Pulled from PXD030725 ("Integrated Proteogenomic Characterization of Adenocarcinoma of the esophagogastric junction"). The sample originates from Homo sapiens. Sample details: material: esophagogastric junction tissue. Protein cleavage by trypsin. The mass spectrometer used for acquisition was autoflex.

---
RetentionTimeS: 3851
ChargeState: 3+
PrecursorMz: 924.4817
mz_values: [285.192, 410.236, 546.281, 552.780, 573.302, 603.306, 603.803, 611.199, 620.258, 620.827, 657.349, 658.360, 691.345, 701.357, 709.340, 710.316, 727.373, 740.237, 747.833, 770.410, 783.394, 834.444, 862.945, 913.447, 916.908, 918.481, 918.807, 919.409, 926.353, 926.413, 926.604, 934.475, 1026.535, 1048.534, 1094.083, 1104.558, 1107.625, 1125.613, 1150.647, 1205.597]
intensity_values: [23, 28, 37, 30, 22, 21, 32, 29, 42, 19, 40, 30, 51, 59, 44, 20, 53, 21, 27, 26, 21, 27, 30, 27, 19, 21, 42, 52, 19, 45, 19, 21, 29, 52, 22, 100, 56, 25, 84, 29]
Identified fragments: {"y10": 1104.56, "b15^2+": 727.37, "y6": 709.34, "p-NH3^3+": 918.81, "y5": 546.28, "b18^2+": 862.95, "y10^2+": 552.78, "y11": 1205.60, "b10": 1026.54, "b17^2+": 834.44, "b9": 913.45, "b11": 1125.61, "y22^2+": 1094.08, "y11^2+": 603.31, "p-H2O^3+": 918.48}
Sequences that fit:
#1 YQGHVGASLIVGGVDLTGPQLYGVHPH 90%
PTMs: none | Explained intensity: 38% | Source protein: Proteasome subunit beta type-10 (PSMB10, P40306) | Taxon: Homo sapiens | Neutral mass: 2770.423 Da | Cleavage: one end was not made by the enzyme